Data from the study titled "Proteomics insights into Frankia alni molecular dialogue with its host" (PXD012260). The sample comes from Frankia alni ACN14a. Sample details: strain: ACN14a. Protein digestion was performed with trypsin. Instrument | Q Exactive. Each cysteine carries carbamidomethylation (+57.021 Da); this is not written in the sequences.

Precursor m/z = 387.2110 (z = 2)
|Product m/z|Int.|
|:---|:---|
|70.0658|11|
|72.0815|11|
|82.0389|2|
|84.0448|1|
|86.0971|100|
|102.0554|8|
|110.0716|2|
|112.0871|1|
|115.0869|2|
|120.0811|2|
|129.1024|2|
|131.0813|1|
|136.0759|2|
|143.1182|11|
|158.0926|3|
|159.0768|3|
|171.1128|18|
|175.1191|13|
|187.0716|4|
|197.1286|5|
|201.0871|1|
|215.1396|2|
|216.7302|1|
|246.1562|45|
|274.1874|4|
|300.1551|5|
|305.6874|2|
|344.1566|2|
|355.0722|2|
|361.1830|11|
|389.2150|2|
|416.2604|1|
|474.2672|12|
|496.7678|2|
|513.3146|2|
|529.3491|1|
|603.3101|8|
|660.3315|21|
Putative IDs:
#1 LGEIDAR [99%]
Elemental formula: C32H56N10O12 | Mass error: -0.6 ppm | Share of listed intensity explained: 82% | Backbone bonds with an ion: 6 of 6 | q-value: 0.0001 | Taxon: Frankia alni | Neutral mass: 772.407 Da
Peak labels: 84.04 (imm(E-H2O)); 86.10 (imm(L/I)); 102.06 (imm(E)); 112.09 (imm(R-NH3)); 143.12 (a2); 158.09 (y1-NH3); 159.08 (int(GE-CO)); 171.11 (b2); 175.12 (y1); 187.07 (int(GE)); 246.16 (y2); 300.16 (b3); 344.16 (y3-NH3); 361.18 (y3); 474.27 (y4); 603.31 (y5); 660.33 (y6)